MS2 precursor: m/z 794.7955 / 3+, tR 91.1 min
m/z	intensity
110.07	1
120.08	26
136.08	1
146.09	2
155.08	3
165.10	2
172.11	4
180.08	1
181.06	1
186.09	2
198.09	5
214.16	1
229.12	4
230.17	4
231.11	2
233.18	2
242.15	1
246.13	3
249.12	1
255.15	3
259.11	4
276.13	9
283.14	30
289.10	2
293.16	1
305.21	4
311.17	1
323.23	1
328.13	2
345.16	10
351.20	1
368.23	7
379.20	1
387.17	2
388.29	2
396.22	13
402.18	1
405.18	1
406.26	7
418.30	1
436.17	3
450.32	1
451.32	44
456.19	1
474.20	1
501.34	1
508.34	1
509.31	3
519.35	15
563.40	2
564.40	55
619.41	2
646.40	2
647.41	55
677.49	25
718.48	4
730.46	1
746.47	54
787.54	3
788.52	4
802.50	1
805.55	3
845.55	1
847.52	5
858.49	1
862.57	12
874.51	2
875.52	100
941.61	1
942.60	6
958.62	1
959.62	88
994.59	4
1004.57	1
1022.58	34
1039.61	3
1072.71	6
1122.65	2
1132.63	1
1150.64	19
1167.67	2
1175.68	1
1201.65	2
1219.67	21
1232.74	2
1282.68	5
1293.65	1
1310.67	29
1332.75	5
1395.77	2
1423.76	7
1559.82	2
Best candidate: (tmtpro)-TIQVEFQC(cam)LPGQIIK(tmtpro)
Chance of being right: 99%
Modifications: a TMTpro tag on the N-terminus, carbamidomethylation on C8 and a TMTpro tag on K15 | Monoisotopic mass: 2381.3638 Da | Mass error: +0.4 ppm | Intensity explained: 86% | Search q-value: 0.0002 | Protein match: CCN family member 3 (Ccn3, Q9QZQ5) | Location: 302-316 | Species: Rattus norvegicus | Observed mass: 2381.365 Da | Residues the ladder does not order: none
Peak annotations: 120.08 is immonium F, 155.08 is internal PG, 186.09 is internal GQ, 214.16 is internal IQ-CO, 229.12 is internal VE, 242.15 is internal IQ, 276.13 is internal FQ, 283.14 is internal PGQ, 289.10 is internal QC(cam), 305.21 is cleaved tag, 387.17 is internal EFQ-H2O, 396.22 is internal LPGQ, 402.18 is internal QC(cam)L, 405.18 is internal EFQ, 406.26 is b1+, 436.17 is internal FQC(cam), 451.32 is y1+, 501.34 is b2-H2O+, 509.31 is internal PGQII, 519.35 is b2+, 564.40 is y2+, 619.41 is a3+, 647.41 is b3+, 677.49 is y3+, 718.48 is a4+, 746.47 is b4+, 787.54 is y4-H2O+, 788.52 is y4-NH3+, 805.55 is y4+, 845.55 is y5-NH3+, 847.52 is a5+, 858.49 is b5-NH3+, 862.57 is y5+, 875.52 is b5+, 942.60 is y6-NH3+, 959.62 is y6+, 994.59 is a6+, 1004.57 is b6-H2O+, 1022.58 is b6+, 1072.71 is y7+, 1122.65 is a7+, 1132.63 is b7-H2O+, 1150.64 is b7+, 1232.74 is y8+, 1282.68 is a8+, 1293.65 is b8-NH3+, 1310.67 is b8+, 1395.77 is a9+, 1423.76 is b9+, 1559.82 is b11-H2O+

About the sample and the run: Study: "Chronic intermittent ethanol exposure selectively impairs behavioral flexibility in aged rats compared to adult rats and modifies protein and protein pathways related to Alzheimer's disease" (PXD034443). The sample comes from Rattus norvegicus. The sample was digested using trypsin. Acquisition was done on Q Exactive HF.